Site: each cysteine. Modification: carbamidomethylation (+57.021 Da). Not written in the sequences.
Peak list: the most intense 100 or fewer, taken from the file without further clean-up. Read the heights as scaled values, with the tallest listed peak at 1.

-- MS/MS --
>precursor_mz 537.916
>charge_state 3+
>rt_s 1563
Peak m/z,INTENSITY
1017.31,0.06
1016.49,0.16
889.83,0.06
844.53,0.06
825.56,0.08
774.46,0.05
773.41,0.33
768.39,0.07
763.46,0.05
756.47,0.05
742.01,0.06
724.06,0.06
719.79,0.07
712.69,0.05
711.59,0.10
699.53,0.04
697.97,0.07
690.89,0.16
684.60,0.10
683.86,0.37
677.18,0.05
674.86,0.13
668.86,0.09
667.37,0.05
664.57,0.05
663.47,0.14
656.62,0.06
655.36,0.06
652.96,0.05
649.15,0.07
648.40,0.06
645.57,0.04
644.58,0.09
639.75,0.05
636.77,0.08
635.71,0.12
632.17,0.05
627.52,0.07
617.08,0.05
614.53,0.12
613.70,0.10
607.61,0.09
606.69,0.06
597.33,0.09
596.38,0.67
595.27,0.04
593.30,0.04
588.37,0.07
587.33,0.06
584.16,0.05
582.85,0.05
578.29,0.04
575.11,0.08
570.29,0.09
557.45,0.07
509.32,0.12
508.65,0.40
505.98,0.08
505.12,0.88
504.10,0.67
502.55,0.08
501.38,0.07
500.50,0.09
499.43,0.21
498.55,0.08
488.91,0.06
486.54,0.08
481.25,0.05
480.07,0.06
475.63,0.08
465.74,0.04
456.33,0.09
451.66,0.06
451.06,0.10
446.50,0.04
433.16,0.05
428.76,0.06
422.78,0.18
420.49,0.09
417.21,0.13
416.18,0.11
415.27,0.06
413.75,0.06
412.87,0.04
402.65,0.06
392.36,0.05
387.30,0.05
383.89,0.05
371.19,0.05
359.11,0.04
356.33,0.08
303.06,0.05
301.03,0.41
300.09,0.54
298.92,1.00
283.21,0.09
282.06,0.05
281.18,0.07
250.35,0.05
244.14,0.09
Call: RGEDEGEAGDPPGLGR - 0.99
Modifications: none | Elemental formula: C64H102N22O27 | Protein: Calmin (CLMN, A0A8D1V7X1) | Protein's organism: Sus scrofa | Precursor neutral mass: 1610.726 Da
Fragment annotation: 298.92 y6²⁺, 420.49 y9²⁺, 422.78 b8²⁺, 499.43 y5, 500.50 y5 13C, 508.65 b10²⁺, 570.29 b5-NH3, 587.33 b5, 596.38 y6, 597.33 y6 13C, 635.71 y13²⁺, 690.89 b14²⁺ or y14-H2O²⁺, 711.59 y7, 712.69 y7 13C, 768.39 y8, 773.41 b7, 774.46 b7 13C, 1016.49 b10, 1017.31 b10 13C

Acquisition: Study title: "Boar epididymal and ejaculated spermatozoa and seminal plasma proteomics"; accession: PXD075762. Organism: Sus scrofa domesticus. Recorded for this sample: strain: Pietrain; material: ejaculated spermatozoa; health: mature fertile; fraction: gel band 3; extract: SDS extraction, SDS-PAGE in-gel tryptic digest. Proteolysis was carried out with trypsin. Instrument = LTQ Orbitrap Velos; fragmentation = CID. The fragment scans are low resolution (about ±0.5 m/z).